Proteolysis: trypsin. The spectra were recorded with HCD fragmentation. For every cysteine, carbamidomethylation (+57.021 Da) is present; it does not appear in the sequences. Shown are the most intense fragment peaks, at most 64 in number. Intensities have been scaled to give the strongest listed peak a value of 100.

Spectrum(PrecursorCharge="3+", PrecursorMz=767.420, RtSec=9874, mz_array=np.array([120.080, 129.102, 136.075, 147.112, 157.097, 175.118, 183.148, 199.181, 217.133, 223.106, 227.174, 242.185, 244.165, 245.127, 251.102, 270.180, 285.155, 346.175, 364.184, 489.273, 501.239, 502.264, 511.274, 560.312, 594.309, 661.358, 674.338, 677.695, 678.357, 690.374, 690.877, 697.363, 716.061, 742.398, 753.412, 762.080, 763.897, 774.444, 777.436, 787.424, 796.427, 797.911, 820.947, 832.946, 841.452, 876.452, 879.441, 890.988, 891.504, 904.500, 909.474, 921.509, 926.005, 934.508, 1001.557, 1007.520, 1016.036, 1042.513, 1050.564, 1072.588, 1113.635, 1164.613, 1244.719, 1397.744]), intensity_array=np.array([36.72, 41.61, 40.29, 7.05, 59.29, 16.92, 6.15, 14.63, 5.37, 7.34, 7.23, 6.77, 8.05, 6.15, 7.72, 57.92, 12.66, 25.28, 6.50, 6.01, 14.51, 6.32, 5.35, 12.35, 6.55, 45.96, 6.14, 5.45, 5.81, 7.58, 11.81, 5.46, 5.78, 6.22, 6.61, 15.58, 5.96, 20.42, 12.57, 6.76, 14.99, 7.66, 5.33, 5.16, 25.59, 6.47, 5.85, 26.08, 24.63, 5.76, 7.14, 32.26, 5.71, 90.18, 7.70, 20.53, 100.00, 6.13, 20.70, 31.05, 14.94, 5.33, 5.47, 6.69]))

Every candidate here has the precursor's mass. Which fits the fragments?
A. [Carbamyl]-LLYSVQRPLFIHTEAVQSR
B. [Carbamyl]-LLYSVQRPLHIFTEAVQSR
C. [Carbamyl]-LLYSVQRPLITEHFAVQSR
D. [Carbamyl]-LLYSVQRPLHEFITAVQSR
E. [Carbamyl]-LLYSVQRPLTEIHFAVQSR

Option D. Matches (b and y ions) = 14 for A, 15 for B, 14 for C, 20 for D and 14 for E.

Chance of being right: 0.99
What each peak is: y1 (175.118) | y4 (489.273) | y5 (560.312) | y6 (661.358) | y7 (774.444) | y8 (921.509) | y9 (1050.564) | y10²⁺ (594.309) | y12 (1397.744) | y13²⁺ (777.436) | y14²⁺ (841.452) | y15²⁺ (890.988) | y16²⁺ (934.508) | y17²⁺ (1016.036) | y17³⁺ (677.695) | y18²⁺ (1072.588) | b1 (157.097) | b2 (270.180) | b9 (1113.635) | b11²⁺ (690.374) | b12²⁺ (763.897) | y2-NH3 (245.127) | y14-NH3²⁺ (832.946) | y16-NH3²⁺ (926.005) | y17-NH3²⁺ (1007.520) | b4-H2O (502.264) | a1 (129.102) | a2 (242.185) | internal YS-CO (223.106) | internal YS (251.102) | internal LYS-H2O (346.175) | internal LYS (364.184) | Imm-F (120.080) | Imm-Y (136.075) | b11²⁺ isotope (690.877)